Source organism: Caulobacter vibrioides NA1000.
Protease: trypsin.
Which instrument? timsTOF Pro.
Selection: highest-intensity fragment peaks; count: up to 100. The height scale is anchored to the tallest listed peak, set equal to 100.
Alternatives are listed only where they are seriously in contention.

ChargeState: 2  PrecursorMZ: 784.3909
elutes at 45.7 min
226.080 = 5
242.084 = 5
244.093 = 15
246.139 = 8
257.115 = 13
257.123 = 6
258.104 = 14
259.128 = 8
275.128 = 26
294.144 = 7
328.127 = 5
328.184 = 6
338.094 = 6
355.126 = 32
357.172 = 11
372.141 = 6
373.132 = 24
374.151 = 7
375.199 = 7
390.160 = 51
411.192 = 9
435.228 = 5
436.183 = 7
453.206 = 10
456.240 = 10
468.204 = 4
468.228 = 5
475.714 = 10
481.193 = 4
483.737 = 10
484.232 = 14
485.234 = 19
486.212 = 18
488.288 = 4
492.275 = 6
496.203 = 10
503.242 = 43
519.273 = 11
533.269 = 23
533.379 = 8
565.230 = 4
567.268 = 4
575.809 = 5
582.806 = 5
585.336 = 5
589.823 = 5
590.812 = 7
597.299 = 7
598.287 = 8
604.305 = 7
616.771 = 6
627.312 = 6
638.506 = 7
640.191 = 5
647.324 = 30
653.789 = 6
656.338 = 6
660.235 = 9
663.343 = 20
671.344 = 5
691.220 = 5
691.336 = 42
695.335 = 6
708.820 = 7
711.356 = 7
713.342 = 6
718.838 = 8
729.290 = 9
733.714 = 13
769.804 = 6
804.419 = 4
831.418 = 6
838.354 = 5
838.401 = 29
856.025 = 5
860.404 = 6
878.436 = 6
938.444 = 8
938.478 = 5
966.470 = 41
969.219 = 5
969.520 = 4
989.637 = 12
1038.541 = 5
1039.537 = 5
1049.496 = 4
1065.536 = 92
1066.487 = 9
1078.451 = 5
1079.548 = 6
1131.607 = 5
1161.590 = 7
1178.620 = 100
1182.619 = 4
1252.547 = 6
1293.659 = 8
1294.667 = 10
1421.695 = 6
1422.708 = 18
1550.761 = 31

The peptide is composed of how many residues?
It has 13 residues.

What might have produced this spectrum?
DLDHPIFQVIDQQ
Est. probability: 99%

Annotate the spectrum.
m/z 390.160: y3 +DQQ
m/z 503.242: y4 +I
m/z 691.336: b6
m/z 838.401: b7 +F
m/z 966.470: b8 +Q
m/z 483.737: b8^2+
m/z 1065.536: b9 +V
m/z 533.269: b9^2+
m/z 1178.620: b10 +I
m/z 589.823: b10^2+
m/z 1293.659: b11 +D
m/z 647.324: b11^2+
m/z 1421.695: b12 +Q
m/z 711.356: b12^2+
m/z 257.123: y2-H2O
m/z 258.104: y2-NH3
m/z 373.132: y3-NH3
m/z 485.234: y4-H2O
m/z 486.212: y4-NH3
m/z 713.342: y6-NH3
m/z 860.404: y7-NH3
m/z 604.305: y10-NH3^2+
m/z 1161.590: b10-NH3
m/z 663.343: a6
m/z 244.093: internal DQ
m/z 328.184: internal VID
m/z 375.199: internal FQV
m/z 456.240: internal QVID
m/z 488.288: internal IFQV
m/z 585.336: internal PIFQV
m/z 1294.667: b11 M+1

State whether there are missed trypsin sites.
None.

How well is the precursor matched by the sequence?
The theoretical m/z is 784.3912, which gives an error of -0.4 ppm.

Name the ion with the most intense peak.
Assignment for m/z 1178.620: b10, i.e. the first 10 residues (DLDHPIFQVI), charge 1+.